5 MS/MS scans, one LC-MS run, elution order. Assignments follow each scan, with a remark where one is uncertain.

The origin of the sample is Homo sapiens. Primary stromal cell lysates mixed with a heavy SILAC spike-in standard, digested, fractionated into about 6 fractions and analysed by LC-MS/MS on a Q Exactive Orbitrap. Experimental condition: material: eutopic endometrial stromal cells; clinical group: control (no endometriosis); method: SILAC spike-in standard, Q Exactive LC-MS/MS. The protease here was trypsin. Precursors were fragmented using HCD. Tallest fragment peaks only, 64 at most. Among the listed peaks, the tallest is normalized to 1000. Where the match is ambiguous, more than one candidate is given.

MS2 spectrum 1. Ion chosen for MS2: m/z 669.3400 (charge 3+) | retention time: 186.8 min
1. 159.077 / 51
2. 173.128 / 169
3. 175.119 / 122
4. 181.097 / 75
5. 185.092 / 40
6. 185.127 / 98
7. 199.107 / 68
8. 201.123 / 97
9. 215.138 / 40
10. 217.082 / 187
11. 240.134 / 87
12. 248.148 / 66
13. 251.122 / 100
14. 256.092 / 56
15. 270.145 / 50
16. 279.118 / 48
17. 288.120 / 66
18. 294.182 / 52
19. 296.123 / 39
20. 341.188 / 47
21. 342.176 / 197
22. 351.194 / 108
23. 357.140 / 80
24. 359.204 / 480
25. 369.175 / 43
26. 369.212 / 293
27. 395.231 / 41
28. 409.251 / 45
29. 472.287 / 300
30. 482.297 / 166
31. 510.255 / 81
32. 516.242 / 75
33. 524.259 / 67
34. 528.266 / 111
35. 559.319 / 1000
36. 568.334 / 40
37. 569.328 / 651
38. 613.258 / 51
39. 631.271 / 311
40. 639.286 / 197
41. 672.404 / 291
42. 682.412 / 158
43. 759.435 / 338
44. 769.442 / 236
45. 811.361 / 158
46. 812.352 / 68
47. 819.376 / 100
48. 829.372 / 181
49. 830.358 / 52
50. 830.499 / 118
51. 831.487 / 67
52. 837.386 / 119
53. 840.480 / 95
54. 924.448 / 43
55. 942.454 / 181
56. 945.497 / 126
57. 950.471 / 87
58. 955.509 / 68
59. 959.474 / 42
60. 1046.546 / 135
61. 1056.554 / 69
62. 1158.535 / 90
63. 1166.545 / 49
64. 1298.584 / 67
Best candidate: Q(deam)KEFDPTITDASLSLPSR
Est. probability: 85%
Not ruled out: QKEFDPTITDASLSLPSR via the M+1 peak - 5%
A deamidated peptide is hard to tell from a heavier isotope of the unmodified one.
Chemical formula: C87H140N22O32 | Monoisotopic mass: 2005.0004 Da | Error: -1.1 ppm | Backbone bonds with an ion: 8 of 17 | Protein: Caldesmon (CALD1, Q05682) | Location: 118-135 | Order taken from the database: Q1-I8, D10-A11, P16-S17
What each peak is, taking the likeliest candidate:
1. 159.077 / 51 internal-AS
2. 173.128 / 169 internal-SL-CO
3. 175.119 / 122 y(1)
4. 181.097 / 75 internal-PT-H2O
5. 185.092 / 40 b(3)-H2O++
6. 185.127 / 98 ?
7. 199.107 / 68 internal-PT
8. 201.123 / 97 internal-SL
9. 215.138 / 40 internal-TI
10. 217.082 / 187 internal-TD
11. 240.134 / 87 b(2)-H2O
12. 248.148 / 66 ?
13. 251.122 / 100 ?
14. 256.092 / 56 ?
15. 270.145 / 50 ?
16. 279.118 / 48 ?
17. 288.120 / 66 internal-TDA
18. 294.182 / 52 ?
19. 296.123 / 39 ?
20. 341.188 / 47 ?
21. 342.176 / 197 y(3)-NH3
22. 351.194 / 108 ?
23. 357.140 / 80 ?
24. 359.204 / 480 y(3)
25. 369.175 / 43 b(3)-H2O
26. 369.212 / 293 ?
27. 395.231 / 41 ?
28. 409.251 / 45 ?
29. 472.287 / 300 y(4)
30. 482.297 / 166 ?
31. 510.255 / 81 ?
32. 516.242 / 75 b(4)-H2O
33. 524.259 / 67 ?
34. 528.266 / 111 internal-PTITD
35. 559.319 / 1000 y(5)
36. 568.334 / 40 ?
37. 569.328 / 651 ?
38. 613.258 / 51 ?
39. 631.271 / 311 b(5)-H2O
40. 639.286 / 197 ?
41. 672.404 / 291 y(6)
42. 682.412 / 158 ?
43. 759.435 / 338 y(7)
44. 769.442 / 236 ?
45. 811.361 / 158 ?
46. 812.352 / 68 ?
47. 819.376 / 100 ?
48. 829.372 / 181 b(7)-H2O
49. 830.358 / 52 b(7)-NH3
50. 830.499 / 118 ?
51. 831.487 / 67 ?
52. 837.386 / 119 ?
53. 840.480 / 95 ?
54. 924.448 / 43 ?
55. 942.454 / 181 b(8)-H2O
56. 945.497 / 126 y(9)
57. 950.471 / 87 ?
58. 955.509 / 68 ?
59. 959.474 / 42 ?
60. 1046.546 / 135 y(10)
61. 1056.554 / 69 ?
62. 1158.535 / 90 b(10)-H2O
63. 1166.545 / 49 ?
64. 1298.584 / 67 ?

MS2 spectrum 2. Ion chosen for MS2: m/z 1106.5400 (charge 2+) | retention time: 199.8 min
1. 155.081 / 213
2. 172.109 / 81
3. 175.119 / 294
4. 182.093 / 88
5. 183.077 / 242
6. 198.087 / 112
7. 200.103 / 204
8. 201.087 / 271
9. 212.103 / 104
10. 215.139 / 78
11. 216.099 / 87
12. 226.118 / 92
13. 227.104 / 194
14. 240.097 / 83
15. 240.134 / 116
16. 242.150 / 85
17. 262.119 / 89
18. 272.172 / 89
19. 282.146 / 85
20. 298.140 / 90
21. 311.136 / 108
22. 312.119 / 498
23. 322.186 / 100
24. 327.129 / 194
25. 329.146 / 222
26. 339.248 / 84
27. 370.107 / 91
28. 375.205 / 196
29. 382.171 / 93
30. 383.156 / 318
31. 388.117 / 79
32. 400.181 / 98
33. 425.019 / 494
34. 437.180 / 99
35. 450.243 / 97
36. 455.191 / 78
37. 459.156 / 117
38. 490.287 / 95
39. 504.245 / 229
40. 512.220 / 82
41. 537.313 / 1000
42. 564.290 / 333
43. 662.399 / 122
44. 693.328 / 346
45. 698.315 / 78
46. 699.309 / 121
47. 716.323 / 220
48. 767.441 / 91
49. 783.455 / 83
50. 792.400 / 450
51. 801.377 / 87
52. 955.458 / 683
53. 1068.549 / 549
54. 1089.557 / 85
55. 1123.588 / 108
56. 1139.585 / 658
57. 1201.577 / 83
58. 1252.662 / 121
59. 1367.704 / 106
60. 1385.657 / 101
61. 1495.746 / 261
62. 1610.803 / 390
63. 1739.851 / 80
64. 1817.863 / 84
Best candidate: EAGSQKDENLALYVENQFR via the M+1 peak
Est. probability: 90%
Chemical formula: C95H147N27O34 | Monoisotopic mass: 2210.0604 Da | Backbone bonds with an ion: 13 of 18 | Protein: Transferrin receptor protein 1 (TFRC, P02786) | Location: 156-174 | Order taken from the database: E1-A2, G3-K6, E8-N9
What each peak is:
1. 155.081 / 213 ?
2. 172.109 / 81 ?
3. 175.119 / 294 y(1)
4. 182.093 / 88 ?
5. 183.077 / 242 b(2)-H2O
6. 198.087 / 112 internal-SQ-H2O
7. 200.103 / 204 ?
8. 201.087 / 271 b(2)
9. 212.103 / 104 ?
10. 215.139 / 78 ?
11. 216.099 / 87 internal-SQ
12. 226.118 / 92 ?
13. 227.104 / 194 ?
14. 240.097 / 83 b(3)-H2O
15. 240.134 / 116 ?
16. 242.150 / 85 ?
17. 262.119 / 89 ?
18. 272.172 / 89 ?
19. 282.146 / 85 ?
20. 298.140 / 90 ?
21. 311.136 / 108 ?
22. 312.119 / 498 ?
23. 322.186 / 100 y(2)
24. 327.129 / 194 b(4)-H2O
25. 329.146 / 222 ?
26. 339.248 / 84 ?
27. 370.107 / 91 ?
28. 375.205 / 196 ?
29. 382.171 / 93 ?
30. 383.156 / 318 ?
31. 388.117 / 79 ?
32. 400.181 / 98 ?
33. 425.019 / 494 ?
34. 437.180 / 99 ?
35. 450.243 / 97 y(3)
36. 455.191 / 78 b(5)-H2O
37. 459.156 / 117 ?
38. 490.287 / 95 ?
39. 504.245 / 229 ?
40. 512.220 / 82 ?
41. 537.313 / 1000 ?
42. 564.290 / 333 y(4)
43. 662.399 / 122 ?
44. 693.328 / 346 y(5)
45. 698.315 / 78 b(7)-H2O
46. 699.309 / 121 ?
47. 716.323 / 220 b(7)
48. 767.441 / 91 ?
49. 783.455 / 83 ?
50. 792.400 / 450 y(6)
51. 801.377 / 87 ?
52. 955.458 / 683 y(7)
53. 1068.549 / 549 y(8)
54. 1089.557 / 85 ?
55. 1123.588 / 108 ?
56. 1139.585 / 658 y(9)
57. 1201.577 / 83 ?
58. 1252.662 / 121 y(10)
59. 1367.704 / 106 ?
60. 1385.657 / 101 ?
61. 1495.746 / 261 y(12)
62. 1610.803 / 390 y(13)
63. 1739.851 / 80 ?
64. 1817.863 / 84 ?

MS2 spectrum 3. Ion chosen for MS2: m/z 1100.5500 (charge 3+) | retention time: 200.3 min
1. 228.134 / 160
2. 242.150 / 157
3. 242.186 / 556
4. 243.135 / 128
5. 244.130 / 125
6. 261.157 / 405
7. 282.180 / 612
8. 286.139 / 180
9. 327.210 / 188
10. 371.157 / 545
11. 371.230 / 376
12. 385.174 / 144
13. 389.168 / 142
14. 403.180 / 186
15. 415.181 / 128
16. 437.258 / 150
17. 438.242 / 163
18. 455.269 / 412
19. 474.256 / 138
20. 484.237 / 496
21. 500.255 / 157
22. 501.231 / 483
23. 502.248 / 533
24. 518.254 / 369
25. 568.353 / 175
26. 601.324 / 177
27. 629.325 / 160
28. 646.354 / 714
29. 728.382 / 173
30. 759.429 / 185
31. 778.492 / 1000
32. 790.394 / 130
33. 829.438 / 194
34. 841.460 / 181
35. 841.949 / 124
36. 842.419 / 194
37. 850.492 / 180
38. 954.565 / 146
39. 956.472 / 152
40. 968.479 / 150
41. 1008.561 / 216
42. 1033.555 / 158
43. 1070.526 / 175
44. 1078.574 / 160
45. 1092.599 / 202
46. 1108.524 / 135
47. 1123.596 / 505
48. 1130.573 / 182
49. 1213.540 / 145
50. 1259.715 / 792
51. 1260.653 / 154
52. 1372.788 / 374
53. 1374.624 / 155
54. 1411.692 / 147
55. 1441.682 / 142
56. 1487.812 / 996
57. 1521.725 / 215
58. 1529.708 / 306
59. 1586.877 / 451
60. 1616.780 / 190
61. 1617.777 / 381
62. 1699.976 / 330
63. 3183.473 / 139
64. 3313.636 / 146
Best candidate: LKEEIDLLN(deam)RDLDDIEDENEQLKQENK
Est. probability: 65%
Not ruled out: LKEEIDLLNRDLDDIEDENEQLKQENK via the M+1 peak - 25%
A deamidated peptide is hard to tell from a heavier isotope of the unmodified one.
Protein: PRKC apoptosis WT1 regulator protein (PAWR, Q96IZ0) | Location: 303-329
What each peak is, taking the likeliest candidate:
1. 228.134 / 160 ?
2. 242.150 / 157 ?
3. 242.186 / 556 b(2)
4. 243.135 / 128 ?
5. 244.130 / 125 y(2)-NH3
6. 261.157 / 405 y(2)
7. 282.180 / 612 ?
8. 286.139 / 180 ?
9. 327.210 / 188 ?
10. 371.157 / 545 ?
11. 371.230 / 376 b(3)
12. 385.174 / 144 ?
13. 389.168 / 142 ?
14. 403.180 / 186 ?
15. 415.181 / 128 ?
16. 437.258 / 150 ?
17. 438.242 / 163 ?
18. 455.269 / 412 ?
19. 474.256 / 138 ?
20. 484.237 / 496 ?
21. 500.255 / 157 y(4)-H2O
22. 501.231 / 483 y(4)-NH3
23. 502.248 / 533 ?
24. 518.254 / 369 y(4)
25. 568.353 / 175 ?
26. 601.324 / 177 ?
27. 629.325 / 160 y(5)-NH3
28. 646.354 / 714 y(5)
29. 728.382 / 173 b(6)
30. 759.429 / 185 y(6)
31. 778.492 / 1000 ?
32. 790.394 / 130 ?
33. 829.438 / 194 ?
34. 841.460 / 181 b(7)
35. 841.949 / 124 ?
36. 842.419 / 194 b(14)++
37. 850.492 / 180 ?
38. 954.565 / 146 b(8)
39. 956.472 / 152 ?
40. 968.479 / 150 ?
41. 1008.561 / 216 ?
42. 1033.555 / 158 ?
43. 1070.526 / 175 ?
44. 1078.574 / 160 ?
45. 1092.599 / 202 ?
46. 1108.524 / 135 ?
47. 1123.596 / 505 ?
48. 1130.573 / 182 y(9)
49. 1213.540 / 145 ?
50. 1259.715 / 792 ?
51. 1260.653 / 154 ?
52. 1372.788 / 374 ?
53. 1374.624 / 155 y(11)
54. 1411.692 / 147 ?
55. 1441.682 / 142 ?
56. 1487.812 / 996 ?
57. 1521.725 / 215 ?
58. 1529.708 / 306 y(25)++
59. 1586.877 / 451 ?
60. 1616.780 / 190 y(13)
61. 1617.777 / 381 ?
62. 1699.976 / 330 ?
63. 3183.473 / 139 ?
64. 3313.636 / 146 ?

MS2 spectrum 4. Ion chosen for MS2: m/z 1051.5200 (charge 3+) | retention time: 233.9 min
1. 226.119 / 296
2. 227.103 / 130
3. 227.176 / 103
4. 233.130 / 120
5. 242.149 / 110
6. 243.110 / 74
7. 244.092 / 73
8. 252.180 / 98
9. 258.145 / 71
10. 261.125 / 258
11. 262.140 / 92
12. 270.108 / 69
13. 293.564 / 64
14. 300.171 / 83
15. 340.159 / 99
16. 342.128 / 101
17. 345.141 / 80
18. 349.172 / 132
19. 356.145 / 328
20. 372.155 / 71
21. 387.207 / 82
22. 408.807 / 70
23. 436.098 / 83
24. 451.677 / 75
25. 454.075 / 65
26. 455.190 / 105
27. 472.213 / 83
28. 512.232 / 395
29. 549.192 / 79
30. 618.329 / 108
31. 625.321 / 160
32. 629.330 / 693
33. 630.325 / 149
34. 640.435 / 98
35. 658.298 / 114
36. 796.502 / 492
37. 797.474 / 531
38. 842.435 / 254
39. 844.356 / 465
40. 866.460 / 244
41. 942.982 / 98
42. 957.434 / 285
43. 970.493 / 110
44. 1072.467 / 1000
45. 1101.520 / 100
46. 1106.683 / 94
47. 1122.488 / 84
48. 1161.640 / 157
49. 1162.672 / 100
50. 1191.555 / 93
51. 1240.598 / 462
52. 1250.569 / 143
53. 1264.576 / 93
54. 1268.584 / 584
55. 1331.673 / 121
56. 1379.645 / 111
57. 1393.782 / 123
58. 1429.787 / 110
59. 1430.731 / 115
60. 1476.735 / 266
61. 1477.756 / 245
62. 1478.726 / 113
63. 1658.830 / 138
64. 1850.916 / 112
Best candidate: DRAEWADIDPVPQNDGPNPVVQIIYSDK via the M+1 peak
Est. probability: 85%
Chemical formula: C139H211N37O47 | Monoisotopic mass: 3150.5258 Da | Backbone bonds with an ion: 14 of 27 | Protein: Protein farnesyltransferase/geranylgeranyltransferase type-1 subunit alpha (FNTA, P49354) | Location: 68-95 | Order taken from the database: D1-E4, A6-D7, P10-V11, P12-Q13, N14-D15, G16-N18, P19-V21, Q22-I23, D27-K28
What each peak is:
1. 226.119 / 296 ?
2. 227.103 / 130 ?
3. 227.176 / 103 ?
4. 233.130 / 120 ?
5. 242.149 / 110 ?
6. 243.110 / 74 ?
7. 244.092 / 73 ?
8. 252.180 / 98 ?
9. 258.145 / 71 ?
10. 261.125 / 258 ?
11. 262.140 / 92 y(2)
12. 270.108 / 69 internal-DGP
13. 293.564 / 64 ?
14. 300.171 / 83 ?
15. 340.159 / 99 internal-PQN
16. 342.128 / 101 ?
17. 345.141 / 80 ?
18. 349.172 / 132 y(3)
19. 356.145 / 328 ?
20. 372.155 / 71 ?
21. 387.207 / 82 ?
22. 408.807 / 70 ?
23. 436.098 / 83 ?
24. 451.677 / 75 ?
25. 454.075 / 65 ?
26. 455.190 / 105 b(4)-NH3
27. 472.213 / 83 b(4)
28. 512.232 / 395 y(4)
29. 549.192 / 79 ?
30. 618.329 / 108 ?
31. 625.321 / 160 y(5)
32. 629.330 / 693 ?
33. 630.325 / 149 ?
34. 640.435 / 98 ?
35. 658.298 / 114 b(5)
36. 796.502 / 492 ?
37. 797.474 / 531 ?
38. 842.435 / 254 ?
39. 844.356 / 465 b(7)
40. 866.460 / 244 y(7)
41. 942.982 / 98 ?
42. 957.434 / 285 b(8)
43. 970.493 / 110 ?
44. 1072.467 / 1000 b(9)
45. 1101.520 / 100 ?
46. 1106.683 / 94 ?
47. 1122.488 / 84 ?
48. 1161.640 / 157 y(10)
49. 1162.672 / 100 ?
50. 1191.555 / 93 ?
51. 1240.598 / 462 a(11)
52. 1250.569 / 143 b(11)-H2O
53. 1264.576 / 93 ?
54. 1268.584 / 584 b(11)
55. 1331.673 / 121 y(24)-H2O++
56. 1379.645 / 111 ?
57. 1393.782 / 123 ?
58. 1429.787 / 110 y(13)
59. 1430.731 / 115 ?
60. 1476.735 / 266 ?
61. 1477.756 / 245 ?
62. 1478.726 / 113 ?
63. 1658.830 / 138 y(15)
64. 1850.916 / 112 ?

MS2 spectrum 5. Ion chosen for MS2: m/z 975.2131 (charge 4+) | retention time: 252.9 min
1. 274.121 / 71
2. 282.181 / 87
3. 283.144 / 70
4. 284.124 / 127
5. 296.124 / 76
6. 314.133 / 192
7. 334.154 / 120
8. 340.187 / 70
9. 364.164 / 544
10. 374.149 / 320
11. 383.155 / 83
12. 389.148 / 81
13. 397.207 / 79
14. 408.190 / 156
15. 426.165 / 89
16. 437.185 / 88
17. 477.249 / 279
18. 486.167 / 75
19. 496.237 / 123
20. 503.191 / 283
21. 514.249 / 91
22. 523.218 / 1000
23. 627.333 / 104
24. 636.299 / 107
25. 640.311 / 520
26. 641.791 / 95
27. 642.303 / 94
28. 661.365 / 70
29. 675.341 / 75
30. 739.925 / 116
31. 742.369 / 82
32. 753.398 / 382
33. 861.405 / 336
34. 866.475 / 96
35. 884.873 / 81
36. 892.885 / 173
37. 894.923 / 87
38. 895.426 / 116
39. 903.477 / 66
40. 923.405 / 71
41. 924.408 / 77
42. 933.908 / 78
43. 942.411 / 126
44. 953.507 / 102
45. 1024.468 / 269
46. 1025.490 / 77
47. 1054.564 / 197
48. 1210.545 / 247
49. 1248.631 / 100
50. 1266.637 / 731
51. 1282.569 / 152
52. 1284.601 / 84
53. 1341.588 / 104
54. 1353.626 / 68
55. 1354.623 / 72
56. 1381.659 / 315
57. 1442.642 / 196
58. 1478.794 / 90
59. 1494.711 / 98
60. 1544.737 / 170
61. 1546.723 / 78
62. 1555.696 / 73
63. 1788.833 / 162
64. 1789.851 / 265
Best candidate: NMQEPIALHEM(ox)DTSNGVLLPFYDPDTSIIYLC(cam)GK
Est. probability: 90%
Chemical formula: C172H265N41O56S3 | Monoisotopic mass: 3896.8311 Da | Error: -2.0 ppm | Backbone bonds with an ion: 15 of 33 | Protein: Coronin-1C (CORO1C, Q9ULV4) | Location: 252-285 | Order taken from the database: N1-Q3, P5-G16, P20-F21, P24-D25, C32-K34
What each peak is:
1. 274.121 / 71 internal-LC(cam)
2. 282.181 / 87 internal-PIA
3. 283.144 / 70 ?
4. 284.124 / 127 ?
5. 296.124 / 76 internal-PDT-H2O
6. 314.133 / 192 internal-PDT
7. 334.154 / 120 ?
8. 340.187 / 70 internal-EPI
9. 364.164 / 544 y(3)
10. 374.149 / 320 b(3)
11. 383.155 / 83 ?
12. 389.148 / 81 internal-MQE
13. 397.207 / 79 ?
14. 408.190 / 156 internal-PFY
15. 426.165 / 89 internal-FYD
16. 437.185 / 88 internal-YLC(cam)
17. 477.249 / 279 y(4)
18. 486.167 / 75 b(4)-NH3
19. 496.237 / 123 ?
20. 503.191 / 283 b(4)
21. 514.249 / 91 internal-PDTSI
22. 523.218 / 1000 internal-PFYD
23. 627.333 / 104 internal-PDTSII
24. 636.299 / 107 ?
25. 640.311 / 520 y(5)
26. 641.791 / 95 ?
27. 642.303 / 94 ?
28. 661.365 / 70 internal-PIALHE
29. 675.341 / 75 ?
30. 739.925 / 116 ?
31. 742.369 / 82 ?
32. 753.398 / 382 y(6)
33. 861.405 / 336 ?
34. 866.475 / 96 y(7)
35. 884.873 / 81 ?
36. 892.885 / 173 b(16)++
37. 894.923 / 87 y(15)++
38. 895.426 / 116 y(15)++ isotope
39. 903.477 / 66 ?
40. 923.405 / 71 ?
41. 924.408 / 77 ?
42. 933.908 / 78 b(17)-NH3++
43. 942.411 / 126 b(17)++
44. 953.507 / 102 y(8)
45. 1024.468 / 269 ?
46. 1025.490 / 77 ?
47. 1054.564 / 197 y(9)
48. 1210.545 / 247 ?
49. 1248.631 / 100 y(11)-H2O
50. 1266.637 / 731 y(11)
51. 1282.569 / 152 ?
52. 1284.601 / 84 ?
53. 1341.588 / 104 ?
54. 1353.626 / 68 ?
55. 1354.623 / 72 ?
56. 1381.659 / 315 y(12)
57. 1442.642 / 196 ?
58. 1478.794 / 90 ?
59. 1494.711 / 98 ?
60. 1544.737 / 170 y(13)
61. 1546.723 / 78 ?
62. 1555.696 / 73 ?
63. 1788.833 / 162 y(15)
64. 1789.851 / 265 y(15) isotope